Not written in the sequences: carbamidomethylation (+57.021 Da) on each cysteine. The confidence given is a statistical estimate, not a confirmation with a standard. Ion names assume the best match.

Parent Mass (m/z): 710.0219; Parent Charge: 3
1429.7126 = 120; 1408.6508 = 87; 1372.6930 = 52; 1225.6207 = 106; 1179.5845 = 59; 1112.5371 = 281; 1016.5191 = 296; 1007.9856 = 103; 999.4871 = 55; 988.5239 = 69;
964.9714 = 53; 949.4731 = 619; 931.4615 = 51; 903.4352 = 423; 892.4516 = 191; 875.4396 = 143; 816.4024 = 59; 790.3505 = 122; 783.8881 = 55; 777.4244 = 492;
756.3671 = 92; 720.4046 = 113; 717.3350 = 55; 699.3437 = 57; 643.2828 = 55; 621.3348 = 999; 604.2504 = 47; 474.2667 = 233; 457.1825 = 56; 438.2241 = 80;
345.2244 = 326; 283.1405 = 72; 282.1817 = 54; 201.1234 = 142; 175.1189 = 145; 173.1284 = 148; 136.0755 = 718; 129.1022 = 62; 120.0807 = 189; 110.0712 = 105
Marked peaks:
175.12 y1 +R
345.22 y3 +GI
474.27 y4 +E
621.33 y5 +F
720.40 y6 +V
777.42 y7 +G
892.45 y8 +D
949.47 y9 +G
1112.54 y10 +Y
1225.62 y11 +L
1372.69 y12 +F
1429.71 y13 +G
783.89 y14++ +H
1007.99 y18++
201.12 b2 +IS
699.34 b6
756.37 b7 +G
903.44 b8 +F
1016.52 b9 +L
1179.58 b10 +Y
1408.65 b13 +GDG
931.46 y9-H2O
282.18 b3-H2O
173.13 a2
875.44 a8
988.52 a9
457.18 int. FDHG
110.07 immonium H
120.08 immonium F
136.08 immonium Y
Candidate: ISVFDHGFLYGDGVFEGIR
Chance of being right: 99%
Formula: C100H142N24O28
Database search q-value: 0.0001
Protein: Branched-chain-amino-acid aminotransferase (ilvE, A0A857DHK8)
Position in protein: 17-35
Residues the ladder does not order: V3-D5, G17-I18

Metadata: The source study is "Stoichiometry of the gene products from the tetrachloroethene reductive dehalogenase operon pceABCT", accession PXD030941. Sample origin: Dehalobacter restrictus. Cleaved with trypsin. Peptides were fragmented with HCD and the spectra were recorded on Orbitrap Exploris 480.